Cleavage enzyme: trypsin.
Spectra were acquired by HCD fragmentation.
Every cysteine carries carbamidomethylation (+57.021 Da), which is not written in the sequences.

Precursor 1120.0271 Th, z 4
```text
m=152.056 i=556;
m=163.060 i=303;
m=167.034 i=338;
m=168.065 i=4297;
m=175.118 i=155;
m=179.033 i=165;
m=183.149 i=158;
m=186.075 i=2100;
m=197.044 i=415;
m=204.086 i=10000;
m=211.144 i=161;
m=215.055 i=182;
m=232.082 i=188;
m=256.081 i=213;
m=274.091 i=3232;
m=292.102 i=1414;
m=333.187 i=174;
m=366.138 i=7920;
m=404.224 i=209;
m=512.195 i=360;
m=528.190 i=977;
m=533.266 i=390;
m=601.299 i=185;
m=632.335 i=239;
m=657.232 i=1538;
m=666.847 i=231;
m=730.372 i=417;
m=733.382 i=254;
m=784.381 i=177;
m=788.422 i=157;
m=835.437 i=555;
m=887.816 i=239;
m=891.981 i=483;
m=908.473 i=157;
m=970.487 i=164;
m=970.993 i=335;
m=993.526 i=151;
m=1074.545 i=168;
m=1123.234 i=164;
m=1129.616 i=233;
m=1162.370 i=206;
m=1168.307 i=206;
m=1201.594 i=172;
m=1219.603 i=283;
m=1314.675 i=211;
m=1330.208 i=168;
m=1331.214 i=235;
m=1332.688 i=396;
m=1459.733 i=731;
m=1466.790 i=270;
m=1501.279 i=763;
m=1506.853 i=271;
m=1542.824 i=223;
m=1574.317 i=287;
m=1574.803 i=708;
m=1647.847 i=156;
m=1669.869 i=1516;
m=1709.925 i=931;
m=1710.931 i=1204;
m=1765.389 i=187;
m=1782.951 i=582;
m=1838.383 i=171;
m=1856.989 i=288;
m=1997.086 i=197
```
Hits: {"EANLTSSVTILPLPLQNATVEAGTR, glycosylated (about 1882 Da of glycan, composition uncertain)": "fairly high"}
Precursor neutral mass: 4476.079 Da
Marked peaks:
- 175.118: y1
- 333.187: y3
- 404.224: y4
- 533.266: y5
- 632.335: y6
- 733.382: y7
- 1466.790: y14
- 1129.616: b11
- 784.381: b8-H2O
- 168.065: HexNAc-2H2O oxonium
- 186.075: HexNAc-H2O oxonium
- 204.086: HexNAc oxonium
- 274.091: NeuAc-H2O oxonium
- 292.102: NeuAc oxonium
- 366.138: HexHexNAc oxonium
- 512.195: HexHexNAcFuc oxonium
- 528.190: Hex2HexNAc oxonium
- 657.232: HexHexNAcNeuAc oxonium
- 1501.279: Y2 2+
- 1574.317: Y2+Fuc 2+
- 183.149: LP-CO internal
- 211.144: LP internal